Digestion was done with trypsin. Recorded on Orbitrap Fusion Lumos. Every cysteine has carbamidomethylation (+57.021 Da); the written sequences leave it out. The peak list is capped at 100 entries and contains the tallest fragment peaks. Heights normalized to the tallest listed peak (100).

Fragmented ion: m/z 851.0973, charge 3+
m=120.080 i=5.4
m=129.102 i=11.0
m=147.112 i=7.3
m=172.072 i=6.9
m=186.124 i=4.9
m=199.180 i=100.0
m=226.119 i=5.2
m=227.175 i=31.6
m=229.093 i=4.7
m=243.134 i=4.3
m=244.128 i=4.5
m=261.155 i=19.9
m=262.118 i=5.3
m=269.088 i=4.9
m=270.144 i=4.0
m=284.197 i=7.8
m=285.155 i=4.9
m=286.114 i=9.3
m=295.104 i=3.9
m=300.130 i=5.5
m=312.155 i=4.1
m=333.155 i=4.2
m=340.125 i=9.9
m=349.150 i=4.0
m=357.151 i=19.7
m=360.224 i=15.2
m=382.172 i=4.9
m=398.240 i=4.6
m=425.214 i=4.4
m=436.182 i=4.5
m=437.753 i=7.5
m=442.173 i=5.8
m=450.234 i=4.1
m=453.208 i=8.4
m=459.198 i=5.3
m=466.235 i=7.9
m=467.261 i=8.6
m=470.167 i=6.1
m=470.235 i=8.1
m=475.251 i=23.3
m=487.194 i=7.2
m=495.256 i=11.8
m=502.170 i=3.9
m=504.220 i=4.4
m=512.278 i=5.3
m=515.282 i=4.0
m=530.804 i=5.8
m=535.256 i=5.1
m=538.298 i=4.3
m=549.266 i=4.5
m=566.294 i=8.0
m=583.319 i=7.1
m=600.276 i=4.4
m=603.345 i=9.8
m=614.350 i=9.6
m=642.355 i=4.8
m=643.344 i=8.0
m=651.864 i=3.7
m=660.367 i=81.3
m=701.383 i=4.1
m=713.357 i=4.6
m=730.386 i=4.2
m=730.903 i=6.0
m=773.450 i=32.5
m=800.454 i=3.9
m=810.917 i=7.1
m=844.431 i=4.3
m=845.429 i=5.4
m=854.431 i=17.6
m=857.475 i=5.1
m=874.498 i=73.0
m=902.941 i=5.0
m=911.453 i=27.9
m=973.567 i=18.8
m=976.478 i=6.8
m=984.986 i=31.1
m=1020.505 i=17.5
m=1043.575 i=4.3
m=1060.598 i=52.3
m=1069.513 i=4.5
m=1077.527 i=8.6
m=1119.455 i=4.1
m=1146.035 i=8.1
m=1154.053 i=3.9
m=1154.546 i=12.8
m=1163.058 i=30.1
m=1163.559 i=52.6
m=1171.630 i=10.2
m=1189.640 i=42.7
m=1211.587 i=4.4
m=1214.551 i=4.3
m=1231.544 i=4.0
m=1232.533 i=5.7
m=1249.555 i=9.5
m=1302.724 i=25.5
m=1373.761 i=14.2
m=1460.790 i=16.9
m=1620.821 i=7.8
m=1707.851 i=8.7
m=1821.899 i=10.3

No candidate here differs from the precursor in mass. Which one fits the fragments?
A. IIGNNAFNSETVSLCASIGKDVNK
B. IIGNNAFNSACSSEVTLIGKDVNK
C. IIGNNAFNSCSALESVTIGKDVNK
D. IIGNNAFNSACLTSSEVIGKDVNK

Answer: C, IIGNNAFNSCSALESVTIGKDVNK. Matched b and y ions per candidate: 24 for A, 27 for B, 36 for C and 24 for D.

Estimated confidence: 0.99
Ion assignments:
199.180,a2
660.367,y6
874.498,y8
1163.559,y22^2 13C
1060.598,y10
1189.640,y11
773.450,y7
227.175,b2
984.986,y18^2
1163.058,y22^2
911.453,y17^2
1302.724,y12
475.251,y4
261.155,y2
357.151,int. GNNA
973.567,y9
854.431,y16^2
1020.505,y19^2
1460.790,y14
360.224,y3
1373.761,y13
1154.546,y22-NH3^2
495.256,b5-NH3
129.102,y1-H2O
1821.899,y17
1171.630,y11-H2O
603.345,y5
1249.555,b12
286.114,int. GNN
1707.851,y16
1077.527,y20^2
566.294,b6-NH3
643.344,y6-NH3
284.197,b3
1620.821,y15
437.753,y8^2
147.112,y1
810.917,y15^2
583.319,b6
172.072,int. GN
976.478,y18-NH3^2
730.903,y14^2
530.804,y10^2
1232.533,b12-NH3
300.130,int. NNA
845.429,precursor-NH3^3
120.080,imm F
262.118,int. FN
512.278,b5
857.475,y8-NH3
902.941,y17-NH3^2
285.155,int. IGN
186.124,int. GK
642.355,y6-H2O
229.093,int. NN
398.240,b4
713.357,b7-NH3
244.128,y2-NH3
243.134,int. LE
1043.575,y10-NH3
844.431,b8
730.386,b7
333.155,int. NAF
1231.544,b12-H2O
349.150,int. FNS
1154.053,y22-H2O^2
651.864,y12^2